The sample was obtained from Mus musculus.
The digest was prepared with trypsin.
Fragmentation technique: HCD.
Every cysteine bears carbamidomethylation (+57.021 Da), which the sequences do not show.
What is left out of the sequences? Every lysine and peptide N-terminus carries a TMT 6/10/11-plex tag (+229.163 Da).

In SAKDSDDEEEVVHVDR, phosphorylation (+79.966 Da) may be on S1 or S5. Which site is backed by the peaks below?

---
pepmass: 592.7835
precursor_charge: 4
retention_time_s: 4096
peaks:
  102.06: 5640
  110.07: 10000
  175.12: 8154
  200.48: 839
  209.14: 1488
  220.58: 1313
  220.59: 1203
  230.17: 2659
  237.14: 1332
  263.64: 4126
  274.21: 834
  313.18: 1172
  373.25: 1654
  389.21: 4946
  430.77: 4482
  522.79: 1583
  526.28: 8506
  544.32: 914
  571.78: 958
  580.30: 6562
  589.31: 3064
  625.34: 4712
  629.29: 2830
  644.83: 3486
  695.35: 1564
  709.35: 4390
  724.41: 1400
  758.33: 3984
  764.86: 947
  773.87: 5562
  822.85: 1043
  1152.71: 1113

Assigned site S5: SAKDS(+79.97)DDEEEVVHVDR. The site that agrees with b(3)^2 at 373.25 and b(4)^2 at 430.77 is S5 and not S1.

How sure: 95%
Ions assigned:
* 110.07 = immonium H
* 526.28 = y(4)
* 175.12 = y(1)
* 580.30 = b(7)-98^2
* 102.06 = immonium E
* 773.87 = b(10)-98^2
* 389.21 = y(3)
* 625.34 = y(5)
* 430.77 = b(4)^2
* 709.35 = b(9)-98^2
* 263.64 = y(4)^2
* 758.33 = b(9)^2
* 644.83 = b(8)-98^2
* 629.29 = b(7)^2
* 230.17 = whole tag
* 373.25 = b(3)^2
* 522.79 = b(6)-98^2
* 209.14 = int(VH-28)
* 724.41 = y(6)
* 237.14 = int(VH)
* 313.18 = y(5)^2
* 822.85 = b(10)^2
* 571.78 = b(6)^2